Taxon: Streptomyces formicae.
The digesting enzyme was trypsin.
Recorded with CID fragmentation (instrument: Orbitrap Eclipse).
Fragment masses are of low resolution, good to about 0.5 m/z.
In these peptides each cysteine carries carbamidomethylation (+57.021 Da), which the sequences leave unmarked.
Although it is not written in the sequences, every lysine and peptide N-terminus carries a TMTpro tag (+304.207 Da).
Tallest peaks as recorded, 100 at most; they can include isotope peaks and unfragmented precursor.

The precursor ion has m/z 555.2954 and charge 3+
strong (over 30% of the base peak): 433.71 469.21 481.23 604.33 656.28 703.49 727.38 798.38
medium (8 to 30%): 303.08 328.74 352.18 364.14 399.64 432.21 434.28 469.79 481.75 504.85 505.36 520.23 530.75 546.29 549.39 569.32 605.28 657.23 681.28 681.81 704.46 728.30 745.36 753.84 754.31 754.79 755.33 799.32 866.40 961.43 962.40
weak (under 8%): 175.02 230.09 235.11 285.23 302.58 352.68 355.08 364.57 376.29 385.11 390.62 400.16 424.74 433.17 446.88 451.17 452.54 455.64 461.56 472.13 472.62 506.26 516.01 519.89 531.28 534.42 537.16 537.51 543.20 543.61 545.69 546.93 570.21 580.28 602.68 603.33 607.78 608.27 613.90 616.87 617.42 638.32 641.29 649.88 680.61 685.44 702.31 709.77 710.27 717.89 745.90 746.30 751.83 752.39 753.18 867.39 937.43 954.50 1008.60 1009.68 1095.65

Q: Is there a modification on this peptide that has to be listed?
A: Modifications to report: none.

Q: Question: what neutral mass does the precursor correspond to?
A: The m/z less the proton mass (1.00728), all multiplied by 3, is 1662.864 Da.

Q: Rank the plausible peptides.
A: AEVVYAASHEGAR
Match confidence: firm

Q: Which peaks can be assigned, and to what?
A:
175.02,y1
303.08,y3
328.74,y6²⁺
352.18,b4²⁺
364.14,y7²⁺
376.29,b1
399.64,y8²⁺
432.21,y4
433.17,y4 isotope
433.71,b5²⁺
469.21,b6²⁺
481.23,y9²⁺
504.85,b7²⁺
505.36,b2
506.26,b2 isotope
530.75,y10²⁺
549.39,prec-H2O³⁺
569.32,y5
570.21,y5 isotope
580.28,y11²⁺
604.33,b3
605.28,b3 isotope
616.87,b9²⁺
638.32,y6-H2O
656.28,y6
657.23,y6 isotope
681.28,b10²⁺
703.49,b4
704.46,b4 isotope
727.38,y7
728.30,y7 isotope
745.36,b12²⁺
798.38,y8
799.32,y8 isotope
866.40,b5
867.39,b5 isotope
937.43,b6
961.43,y9
962.40,y9 isotope
1008.60,b7
1009.68,b7 isotope
1095.65,b8

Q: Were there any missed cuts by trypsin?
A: Missed sites: 0.

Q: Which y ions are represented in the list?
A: y1, y3, y4, y5, y6, y7, y8, y9, y10 and y11.

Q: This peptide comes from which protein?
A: glycerol-3-phosphate dehydrogenase (KY5_4861, A0A291QDU9), residues 475 to 487; the same sequence is also encoded elsewhere (other genes: 1).

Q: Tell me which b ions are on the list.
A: b1, b2, b3, b4, b5, b6, b7, b8, b9, b10 and b12.